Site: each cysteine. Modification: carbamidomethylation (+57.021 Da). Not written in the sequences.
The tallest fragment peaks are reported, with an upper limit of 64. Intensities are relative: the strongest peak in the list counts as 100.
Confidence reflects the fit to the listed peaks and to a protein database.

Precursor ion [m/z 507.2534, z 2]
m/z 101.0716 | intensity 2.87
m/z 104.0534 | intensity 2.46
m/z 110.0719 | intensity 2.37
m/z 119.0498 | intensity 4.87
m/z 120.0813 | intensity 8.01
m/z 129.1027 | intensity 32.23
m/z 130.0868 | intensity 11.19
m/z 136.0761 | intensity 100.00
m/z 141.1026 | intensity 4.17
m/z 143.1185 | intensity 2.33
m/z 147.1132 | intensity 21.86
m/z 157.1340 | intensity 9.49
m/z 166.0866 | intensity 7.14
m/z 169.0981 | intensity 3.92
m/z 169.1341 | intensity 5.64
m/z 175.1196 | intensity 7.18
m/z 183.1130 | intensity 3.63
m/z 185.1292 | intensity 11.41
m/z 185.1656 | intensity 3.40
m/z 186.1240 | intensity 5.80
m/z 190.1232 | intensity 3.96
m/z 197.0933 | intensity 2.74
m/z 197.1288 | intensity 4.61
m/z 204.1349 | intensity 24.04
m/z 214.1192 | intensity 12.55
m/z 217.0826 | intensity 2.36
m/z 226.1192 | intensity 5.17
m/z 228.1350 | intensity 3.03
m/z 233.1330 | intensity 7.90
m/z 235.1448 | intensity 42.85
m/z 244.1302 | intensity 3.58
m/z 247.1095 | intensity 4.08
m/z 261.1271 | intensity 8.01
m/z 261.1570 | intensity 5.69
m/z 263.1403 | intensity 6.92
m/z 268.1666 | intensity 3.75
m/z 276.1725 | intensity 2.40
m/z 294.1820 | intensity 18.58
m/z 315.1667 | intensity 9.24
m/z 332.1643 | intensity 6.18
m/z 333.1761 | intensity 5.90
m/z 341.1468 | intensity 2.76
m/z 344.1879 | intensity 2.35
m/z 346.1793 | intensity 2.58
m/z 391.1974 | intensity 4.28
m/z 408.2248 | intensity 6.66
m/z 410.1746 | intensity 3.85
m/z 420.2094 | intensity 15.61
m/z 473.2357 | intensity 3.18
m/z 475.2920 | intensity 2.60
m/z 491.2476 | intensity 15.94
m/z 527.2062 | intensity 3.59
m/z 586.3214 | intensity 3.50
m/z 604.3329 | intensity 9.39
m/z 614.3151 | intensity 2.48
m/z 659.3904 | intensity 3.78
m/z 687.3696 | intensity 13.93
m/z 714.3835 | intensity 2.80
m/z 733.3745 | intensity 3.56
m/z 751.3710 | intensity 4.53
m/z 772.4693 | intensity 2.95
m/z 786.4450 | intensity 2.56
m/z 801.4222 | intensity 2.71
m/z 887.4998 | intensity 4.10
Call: YVM[Oxidation]LASEGK (99%)
Elemental formula: C44H72N10O15S
Monoisotopic mass: 1012.4899 Da
Error: +2.3 ppm
Share of listed intensity explained: 69%
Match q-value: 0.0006
Stretches of unproven order: Y1-V2
Assigned peaks:
147.1132 → y1
204.1349 → y2
333.1761 → y3
420.2094 → y4
491.2476 → y5
604.3329 → y6
751.3710 → y7
263.1403 → b2
410.1746 → b3
129.1027 → y1-18
130.0868 → y1-17
186.1240 → y2-18
315.1667 → y3-18
473.2357 → y5-18
586.3214 → y6-18
687.3696 → y7-64
346.1793 → b3-64
235.1448 → a2
157.1340 → int LA-28
185.1292 → int LA
217.0826 → int SE
233.1330 → int M[Oxidation]L-28
247.1095 → int VM[Oxidation]
261.1271 → int M[Oxidation]L
332.1643 → int M[Oxidation]LA
104.0534 → Imm-M
136.0761 → Imm-Y

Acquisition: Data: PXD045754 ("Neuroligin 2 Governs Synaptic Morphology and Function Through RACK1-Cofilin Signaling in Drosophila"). Species: Drosophila melanogaster. The digest was prepared with trypsin. The mass spectrometer used was Q Exactive, with HCD as the fragmentation method.